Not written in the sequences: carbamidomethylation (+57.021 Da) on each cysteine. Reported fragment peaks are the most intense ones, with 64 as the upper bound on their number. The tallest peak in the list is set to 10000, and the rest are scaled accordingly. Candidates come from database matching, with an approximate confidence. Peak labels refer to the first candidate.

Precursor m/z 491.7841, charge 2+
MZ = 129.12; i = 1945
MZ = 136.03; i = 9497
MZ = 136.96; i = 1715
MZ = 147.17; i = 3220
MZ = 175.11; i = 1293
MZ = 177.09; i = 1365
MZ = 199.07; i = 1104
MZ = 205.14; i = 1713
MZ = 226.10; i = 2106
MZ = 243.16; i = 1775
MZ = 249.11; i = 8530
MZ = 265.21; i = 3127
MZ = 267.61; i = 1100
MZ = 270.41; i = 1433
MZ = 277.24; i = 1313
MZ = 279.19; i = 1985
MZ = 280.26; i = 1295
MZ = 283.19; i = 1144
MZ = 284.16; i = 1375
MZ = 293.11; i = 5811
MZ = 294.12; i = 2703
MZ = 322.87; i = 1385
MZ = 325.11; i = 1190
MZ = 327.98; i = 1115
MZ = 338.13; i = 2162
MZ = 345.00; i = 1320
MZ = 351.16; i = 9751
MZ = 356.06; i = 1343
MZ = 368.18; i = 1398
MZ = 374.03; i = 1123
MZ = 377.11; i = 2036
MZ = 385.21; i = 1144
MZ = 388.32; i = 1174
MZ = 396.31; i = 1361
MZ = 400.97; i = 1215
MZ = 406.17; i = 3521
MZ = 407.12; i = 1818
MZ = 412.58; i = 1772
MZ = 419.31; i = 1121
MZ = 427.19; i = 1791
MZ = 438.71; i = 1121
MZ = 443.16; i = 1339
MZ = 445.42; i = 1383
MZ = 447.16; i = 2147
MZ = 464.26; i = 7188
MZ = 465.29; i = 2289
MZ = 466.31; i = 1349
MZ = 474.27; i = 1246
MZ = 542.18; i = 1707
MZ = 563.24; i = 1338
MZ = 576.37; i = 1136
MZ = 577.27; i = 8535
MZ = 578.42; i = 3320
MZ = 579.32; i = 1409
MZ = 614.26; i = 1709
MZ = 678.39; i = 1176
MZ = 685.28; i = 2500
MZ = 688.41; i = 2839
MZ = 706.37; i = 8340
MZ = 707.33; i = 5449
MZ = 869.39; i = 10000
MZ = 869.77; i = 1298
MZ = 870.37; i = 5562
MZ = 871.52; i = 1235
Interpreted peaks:
| m/z | ion |
|---|---|
| 147.17 | y1+ +K |
| 294.12 | y2+ +F |
| 351.16 | y3+ +G |
| 464.26 | y4+ +L |
| 577.27 | y5+ +L |
| 706.37 | y6+ +E |
| 869.39 | y7+ +Y |
| 406.17 | b3+ +IYE |
| 688.41 | y6-H2O+ |
| 614.26 | b5-H2O+ |
| 249.11 | a2+ |
| 136.03 | imm(Y) |
| 465.29 | y4+ 13C |
| 578.42 | y5+ 13C |
Top hit: IYELLGFK - 0.99
Chemical formula: C49H75N9O12
Calculated monoisotopic mass: 981.5535 Da
Backbone bonds with an ion: 7 of 7
Protein: Adenylate/guanylate cyclase (Tery_0647, Q118I7)
Location: 812-819
Observed mass: 981.554 Da

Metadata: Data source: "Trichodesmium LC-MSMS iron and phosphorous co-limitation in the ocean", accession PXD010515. The sample under study is from Trichodesmium erythraeum IMS101. Sample details: strain: IMS101. For digestion, trypsin was used. Recorded on Orbitrap Fusion. Fragment tolerance: 0.5 m/z.